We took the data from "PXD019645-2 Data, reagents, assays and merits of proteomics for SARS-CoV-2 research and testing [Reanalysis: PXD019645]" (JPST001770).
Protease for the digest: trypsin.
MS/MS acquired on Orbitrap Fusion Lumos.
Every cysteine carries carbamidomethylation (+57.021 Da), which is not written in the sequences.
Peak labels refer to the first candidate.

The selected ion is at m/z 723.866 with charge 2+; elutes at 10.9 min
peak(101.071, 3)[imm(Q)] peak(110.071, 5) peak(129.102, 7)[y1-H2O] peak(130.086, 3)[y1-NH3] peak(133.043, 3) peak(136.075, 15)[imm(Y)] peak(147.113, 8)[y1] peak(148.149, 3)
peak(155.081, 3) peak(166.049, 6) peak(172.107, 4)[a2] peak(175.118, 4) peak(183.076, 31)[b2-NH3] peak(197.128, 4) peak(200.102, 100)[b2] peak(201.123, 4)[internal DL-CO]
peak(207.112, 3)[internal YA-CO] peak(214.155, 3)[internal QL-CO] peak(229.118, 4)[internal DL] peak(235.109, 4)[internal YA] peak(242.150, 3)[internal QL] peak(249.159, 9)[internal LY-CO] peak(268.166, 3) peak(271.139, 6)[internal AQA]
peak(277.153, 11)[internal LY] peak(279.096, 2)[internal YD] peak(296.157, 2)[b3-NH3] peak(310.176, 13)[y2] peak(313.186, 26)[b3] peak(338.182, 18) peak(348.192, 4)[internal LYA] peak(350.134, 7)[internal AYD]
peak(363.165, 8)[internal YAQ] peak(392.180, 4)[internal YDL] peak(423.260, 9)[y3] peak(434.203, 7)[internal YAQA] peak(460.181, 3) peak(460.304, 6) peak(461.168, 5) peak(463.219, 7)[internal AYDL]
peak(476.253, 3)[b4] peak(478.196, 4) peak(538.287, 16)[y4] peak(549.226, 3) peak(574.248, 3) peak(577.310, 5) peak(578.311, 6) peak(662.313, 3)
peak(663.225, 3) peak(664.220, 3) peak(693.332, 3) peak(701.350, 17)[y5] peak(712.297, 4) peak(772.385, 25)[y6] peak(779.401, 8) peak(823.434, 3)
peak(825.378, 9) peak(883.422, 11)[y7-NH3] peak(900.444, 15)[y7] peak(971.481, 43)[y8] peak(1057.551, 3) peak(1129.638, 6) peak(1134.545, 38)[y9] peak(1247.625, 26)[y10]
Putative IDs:
* AQLYAQAYDLYK, 99%
Modified residues: none | Monoisotopic mass: 1445.7191 Da | Explained intensity: 80% | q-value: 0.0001 | Order not fixed by the main ion series: A1-Q2